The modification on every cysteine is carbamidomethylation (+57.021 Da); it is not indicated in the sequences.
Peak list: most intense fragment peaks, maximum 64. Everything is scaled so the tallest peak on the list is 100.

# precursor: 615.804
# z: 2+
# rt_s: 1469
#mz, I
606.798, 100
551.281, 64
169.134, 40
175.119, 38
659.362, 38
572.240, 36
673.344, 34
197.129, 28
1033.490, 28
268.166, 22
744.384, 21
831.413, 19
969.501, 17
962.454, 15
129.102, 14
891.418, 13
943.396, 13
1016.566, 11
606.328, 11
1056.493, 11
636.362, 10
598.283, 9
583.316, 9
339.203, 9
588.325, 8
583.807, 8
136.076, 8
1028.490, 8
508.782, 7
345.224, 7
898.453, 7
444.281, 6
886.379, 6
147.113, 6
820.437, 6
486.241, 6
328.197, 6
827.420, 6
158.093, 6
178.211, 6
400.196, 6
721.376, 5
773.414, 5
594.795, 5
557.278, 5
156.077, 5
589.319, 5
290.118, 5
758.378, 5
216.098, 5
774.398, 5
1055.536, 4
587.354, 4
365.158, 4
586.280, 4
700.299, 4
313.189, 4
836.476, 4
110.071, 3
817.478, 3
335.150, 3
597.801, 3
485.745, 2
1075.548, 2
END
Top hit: EGGRGDAGWGLR (0.99)
Calculated monoisotopic mass: 1229.5901 Da; Matched intensity: 49%; Bonds covered: 9 of 11; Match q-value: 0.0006; Precursor neutral mass: 1229.593 Da
What each peak is: y1 = 175.119, y3 = 345.224, y5 = 588.325, y6 = 659.362, y7 = 774.398, y8 = 831.413, y11++ = 551.281, b4 = 400.196, b6 = 572.240, b8 = 700.299, b9 = 886.379, b10 = 943.396, b11 = 1056.493, y1-NH3 = 158.093, y3-NH3 = 328.197, y9-H2O = 969.501, y9-NH3++ = 485.745, a3 = 216.098, a11 = 1028.490, p-H2O++ = 606.798, y5 M+1 = 589.319

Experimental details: Sample conditions: run type: standard; material: synthetic tryptic peptide pool. Fragmentation by HCD; spectra measured on Orbitrap Fusion ETD. Source: synthetic peptides.